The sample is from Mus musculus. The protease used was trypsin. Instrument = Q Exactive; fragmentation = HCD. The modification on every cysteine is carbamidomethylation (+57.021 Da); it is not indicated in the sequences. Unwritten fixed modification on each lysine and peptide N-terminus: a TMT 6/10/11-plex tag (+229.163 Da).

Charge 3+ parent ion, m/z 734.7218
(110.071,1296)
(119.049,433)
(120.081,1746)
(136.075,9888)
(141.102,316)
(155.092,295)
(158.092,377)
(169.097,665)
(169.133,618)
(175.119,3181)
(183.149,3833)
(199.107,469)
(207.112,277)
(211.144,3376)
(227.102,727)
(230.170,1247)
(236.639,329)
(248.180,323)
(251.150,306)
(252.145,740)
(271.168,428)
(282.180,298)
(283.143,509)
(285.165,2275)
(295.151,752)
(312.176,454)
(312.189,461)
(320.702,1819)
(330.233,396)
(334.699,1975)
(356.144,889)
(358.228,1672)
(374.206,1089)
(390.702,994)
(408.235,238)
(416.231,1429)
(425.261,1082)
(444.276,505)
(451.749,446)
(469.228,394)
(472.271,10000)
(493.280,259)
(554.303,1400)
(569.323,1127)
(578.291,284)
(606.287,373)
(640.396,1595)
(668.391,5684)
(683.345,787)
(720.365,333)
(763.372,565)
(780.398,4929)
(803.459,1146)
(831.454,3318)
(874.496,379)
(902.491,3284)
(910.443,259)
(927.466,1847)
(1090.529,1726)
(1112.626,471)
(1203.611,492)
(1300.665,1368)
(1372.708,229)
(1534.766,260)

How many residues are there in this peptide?
16 residues long.

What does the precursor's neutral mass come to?
2201.144 Da, i.e. (m/z − 1.00728) × 3.

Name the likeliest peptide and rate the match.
{"QNPVYAPLYFPEELHR": "99%"}

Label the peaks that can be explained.
- H immonium, 110.071
- F immonium, 120.081
- Y immonium, 136.075
- int. AP-CO, 141.102
- y1-NH3, 158.092
- int. AP, 169.097
- y1, 175.119
- int. PL-CO, 183.149
- int. PE-CO, 199.107
- int. PL, 211.144
- int. PE, 227.102
- whole tag, 230.170
- int. LH, 251.150
- int. APL, 282.180
- y2-NH3, 295.151
- y2, 312.176
- a1, 330.233
- int. PEE, 356.144
- b1, 358.228
- int. PLY, 374.206
- y6++, 390.702
- y3-NH3, 408.235
- y3, 425.261
- a2, 444.276
- int. PEEL, 469.228
- b2, 472.271
- y4, 554.303
- b3, 569.323
- int. PEELH, 606.287
- a4, 640.396
- b4, 668.391
- y5, 683.345
- y6-NH3, 763.372
- y6, 780.398
- a5, 803.459
- b5, 831.454
- a6, 874.496
- b6, 902.491
- y7-NH3, 910.443
- y7, 927.466
- y8, 1090.529
- b8, 1112.626
- y9, 1203.611
- y10, 1300.665
- y12, 1534.766